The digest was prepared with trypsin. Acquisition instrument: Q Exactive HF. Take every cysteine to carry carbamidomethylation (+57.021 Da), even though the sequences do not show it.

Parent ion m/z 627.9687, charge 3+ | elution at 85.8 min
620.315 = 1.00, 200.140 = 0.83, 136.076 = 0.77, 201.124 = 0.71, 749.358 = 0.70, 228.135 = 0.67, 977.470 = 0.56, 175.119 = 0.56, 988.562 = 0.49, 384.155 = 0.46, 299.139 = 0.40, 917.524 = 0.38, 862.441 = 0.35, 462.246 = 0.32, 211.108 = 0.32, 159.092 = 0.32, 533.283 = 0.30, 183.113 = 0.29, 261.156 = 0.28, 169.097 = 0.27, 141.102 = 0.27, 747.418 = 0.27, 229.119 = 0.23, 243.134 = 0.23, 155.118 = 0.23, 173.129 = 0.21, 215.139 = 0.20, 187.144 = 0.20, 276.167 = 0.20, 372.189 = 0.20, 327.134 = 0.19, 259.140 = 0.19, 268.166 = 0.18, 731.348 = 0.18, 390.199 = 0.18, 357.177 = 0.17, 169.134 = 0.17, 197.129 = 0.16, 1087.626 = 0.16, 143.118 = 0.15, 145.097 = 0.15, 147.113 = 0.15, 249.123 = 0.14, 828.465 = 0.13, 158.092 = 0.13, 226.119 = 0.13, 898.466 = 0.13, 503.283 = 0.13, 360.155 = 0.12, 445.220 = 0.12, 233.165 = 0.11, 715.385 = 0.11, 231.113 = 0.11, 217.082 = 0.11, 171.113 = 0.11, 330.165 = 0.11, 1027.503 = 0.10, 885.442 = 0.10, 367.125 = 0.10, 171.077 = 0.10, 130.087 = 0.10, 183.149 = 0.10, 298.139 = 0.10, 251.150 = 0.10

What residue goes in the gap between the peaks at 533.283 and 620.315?
It works out to 87.032, which fits serine (S) (residue mass 87.032).

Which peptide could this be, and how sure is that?
1. VQYNGETIDLESAWTR 0.99

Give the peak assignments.
136.076 -> imm. Y, 158.092 -> y(1)-NH3, 159.092 -> imm. W, 175.119 -> y(1), 187.144 -> int. TI-CO, 197.129 -> int. TI-H2O, 200.140 -> a(2), 201.124 -> int. ID-CO, 211.108 -> b(2)-NH3, 215.139 -> int. TI, 217.082 -> int. ES, 228.135 -> b(2), 229.119 -> int. ID, 243.134 -> int. LE, 259.140 -> y(2)-NH3, 276.167 -> y(2), 330.165 -> int. TID, 445.220 -> y(3)-NH3, 462.246 -> y(3), 533.283 -> y(4), 620.315 -> y(5), 731.348 -> y(6)-H2O, 749.358 -> y(6), 862.441 -> y(7), 977.470 -> y(8)

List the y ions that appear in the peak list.
y1, y2, y3, y4, y5, y6, y7 and y8.

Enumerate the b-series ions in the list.
b2.

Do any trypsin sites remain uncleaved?
No site was missed.

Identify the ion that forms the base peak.
m/z 620.315 is assigned as y(5), that is, the last 5 residues (SAWTR), charge 1+.